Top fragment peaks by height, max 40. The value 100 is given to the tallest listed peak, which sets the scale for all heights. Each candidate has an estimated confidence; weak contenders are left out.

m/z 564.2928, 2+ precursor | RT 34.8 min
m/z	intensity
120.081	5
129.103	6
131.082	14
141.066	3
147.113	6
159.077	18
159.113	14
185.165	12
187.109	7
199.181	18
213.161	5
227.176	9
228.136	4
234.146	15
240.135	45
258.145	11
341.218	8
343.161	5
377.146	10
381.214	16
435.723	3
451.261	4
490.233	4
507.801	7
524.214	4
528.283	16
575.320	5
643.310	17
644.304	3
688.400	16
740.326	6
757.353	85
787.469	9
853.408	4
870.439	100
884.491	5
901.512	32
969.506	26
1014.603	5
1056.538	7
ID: ASVLNDFFSK
Confidence in the match: very strong
PTMs: none
Precursor mass error: +4.6 ppm
Backbone bonds with an ion: 9 of 9
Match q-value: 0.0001
From protein: Glutamate--tRNA ligase (gltX, Q6LYI0)
Species: Methanococcus maripaludis
Precursor neutral mass: 1126.571 Da
Residues the ladder does not order: none
Assignments: [(870.439, "y7"), (757.353, "y6"), (240.135, "b3-H2O"), (969.506, "y8"), (159.077, "b2"), (643.310, "y5"), (528.283, "y4"), (381.214, "y3"), (234.146, "y2"), (159.113, "internal SV-CO"), (131.082, "a2"), (185.165, "internal VL-CO"), (258.145, "b3"), (377.146, "internal NDF"), (187.109, "internal SV"), (1056.538, "y9"), (129.103, "y1-H2O"), (740.326, "y6-NH3"), (147.113, "y1"), (213.161, "internal VL"), (120.081, "immonium F"), (343.161, "internal LND"), (228.136, "internal LN"), (853.408, "y7-NH3"), (490.233, "internal LNDF"), (524.214, "internal NDFF"), (435.723, "y7++"), (141.066, "b2-H2O")]

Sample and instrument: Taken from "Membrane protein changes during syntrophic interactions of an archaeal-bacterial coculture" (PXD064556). Species in the dataset: Nitratidesulfovibrio vulgaris str. Hildenborough and Methanococcus maripaludis S2. Protease for the digest: trypsin. For these measurements the instrument was Orbitrap Exploris 480 and fragmentation was done by HCD.